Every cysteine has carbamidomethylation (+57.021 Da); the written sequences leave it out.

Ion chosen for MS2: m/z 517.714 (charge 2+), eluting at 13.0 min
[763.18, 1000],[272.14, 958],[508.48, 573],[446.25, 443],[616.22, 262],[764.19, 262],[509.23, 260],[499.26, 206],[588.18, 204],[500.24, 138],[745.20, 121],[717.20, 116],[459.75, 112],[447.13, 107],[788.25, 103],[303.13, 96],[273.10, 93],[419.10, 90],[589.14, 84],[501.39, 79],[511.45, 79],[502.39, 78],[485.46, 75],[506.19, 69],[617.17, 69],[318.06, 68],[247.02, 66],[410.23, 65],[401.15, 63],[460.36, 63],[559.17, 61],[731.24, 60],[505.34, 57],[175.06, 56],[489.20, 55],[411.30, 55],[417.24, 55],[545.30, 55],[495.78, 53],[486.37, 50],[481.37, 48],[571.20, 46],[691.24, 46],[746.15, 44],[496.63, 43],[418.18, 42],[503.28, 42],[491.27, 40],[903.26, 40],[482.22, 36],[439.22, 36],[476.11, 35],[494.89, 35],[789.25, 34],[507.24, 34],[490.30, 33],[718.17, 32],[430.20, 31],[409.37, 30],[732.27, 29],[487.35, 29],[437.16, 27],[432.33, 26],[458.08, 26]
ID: MN[+0.9840]ATGGDDPR 0.99
Modifications: deamidation on N2
Molecular formula: C39H63N13O18S
Calculated monoisotopic mass: 1033.4135 Da
Share of listed intensity explained: 54%
Backbone bonds with an ion: 7 of 9
Measured neutral mass: 1033.413 Da
Order not fixed by the main ion series: G6-D8
Interpreted peaks:
[763.18, 1000] b8+,[272.14, 958] y2+,[508.48, 573] parent-H2O++,[446.25, 443] n/a,[616.22, 262] y6+,[764.19, 262] b8+ iso1,[509.23, 260] n/a,[499.26, 206] n/a,[588.18, 204] n/a,[500.24, 138] n/a,[745.20, 121] b8-H2O+,[717.20, 116] y7+,[459.75, 112] n/a,[447.13, 107] n/a,[788.25, 103] y8+,[303.13, 96] n/a,[273.10, 93] n/a,[419.10, 90] b4+,[589.14, 84] n/a,[501.39, 79] n/a,[511.45, 79] n/a,[502.39, 78] n/a,[485.46, 75] n/a,[506.19, 69] n/a,[617.17, 69] y6+ iso1,[318.06, 68] b3+,[247.02, 66] b2+,[410.23, 65] n/a,[401.15, 63] b4-H2O+,[460.36, 63] n/a,[559.17, 61] y5+,[731.24, 60] n/a,[505.34, 57] n/a,[175.06, 56] y1+,[489.20, 55] n/a,[411.30, 55] n/a,[417.24, 55] n/a,[545.30, 55] n/a,[495.78, 53] n/a,[486.37, 50] n/a,[481.37, 48] n/a,[571.20, 46] n/a,[691.24, 46] n/a,[746.15, 44] n/a,[496.63, 43] n/a,[418.18, 42] n/a,[503.28, 42] n/a,[491.27, 40] n/a,[903.26, 40] y9+,[482.22, 36] n/a,[439.22, 36] n/a,[476.11, 35] b5+,[494.89, 35] n/a,[789.25, 34] y8+ iso1,[507.24, 34] n/a,[490.30, 33] n/a,[718.17, 32] y7+ iso1,[430.20, 31] n/a,[409.37, 30] n/a,[732.27, 29] n/a,[487.35, 29] n/a,[437.16, 27] n/a,[432.33, 26] n/a,[458.08, 26] b5-H2O+

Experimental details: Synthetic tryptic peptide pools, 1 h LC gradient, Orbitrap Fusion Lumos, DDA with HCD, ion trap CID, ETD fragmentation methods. Sample details: run type: standard; material: synthetic tryptic peptide pool. Peptide fragmentation: CID. The fragment scans are low resolution (about ±0.5 m/z). The peptides are synthetic standards.